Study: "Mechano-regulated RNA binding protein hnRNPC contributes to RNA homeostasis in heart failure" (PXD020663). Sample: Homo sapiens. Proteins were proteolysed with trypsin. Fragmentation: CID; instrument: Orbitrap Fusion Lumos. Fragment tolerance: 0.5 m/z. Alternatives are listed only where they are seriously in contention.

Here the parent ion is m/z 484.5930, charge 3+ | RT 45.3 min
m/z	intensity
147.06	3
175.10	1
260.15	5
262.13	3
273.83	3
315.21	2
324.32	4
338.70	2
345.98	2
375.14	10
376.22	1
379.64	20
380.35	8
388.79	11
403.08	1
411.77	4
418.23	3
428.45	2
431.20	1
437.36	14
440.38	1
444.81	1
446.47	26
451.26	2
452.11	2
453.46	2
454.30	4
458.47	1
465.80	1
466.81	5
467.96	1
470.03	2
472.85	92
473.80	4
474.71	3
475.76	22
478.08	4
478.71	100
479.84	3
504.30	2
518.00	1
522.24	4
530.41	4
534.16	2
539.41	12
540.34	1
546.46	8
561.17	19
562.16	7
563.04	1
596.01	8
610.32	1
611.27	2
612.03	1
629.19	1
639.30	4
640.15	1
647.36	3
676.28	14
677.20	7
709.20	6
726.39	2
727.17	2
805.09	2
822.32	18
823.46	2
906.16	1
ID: [TMTpro]-LQTEN[Deamidated]GELSR
Posterior probability: 98%
Modified residues: a TMTpro tag on the N-terminus and deamidation on N5
Monoisotopic mass: 1450.7588 Da
Matched intensity: 49%
Bond coverage: 9 of 9
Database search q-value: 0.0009
Neutral mass: 1450.757 Da
Order not shown by the fragments: none
Ion assignments: 478.71: p-H2O³⁺, 446.47: b5²⁺, 561.17: y5, 437.36: b5-H2O²⁺, 676.28: y6, 539.41: b7²⁺, 388.79: b4²⁺, 375.14: y3, 596.01: b8²⁺, 546.46: b2, 562.16: y5 13C, 677.20: y6 13C, 639.30: b9²⁺, 262.13: y2, 647.36: b3, 418.23: b1, 504.30: y4, 338.70: y6²⁺, 376.22: y3 13C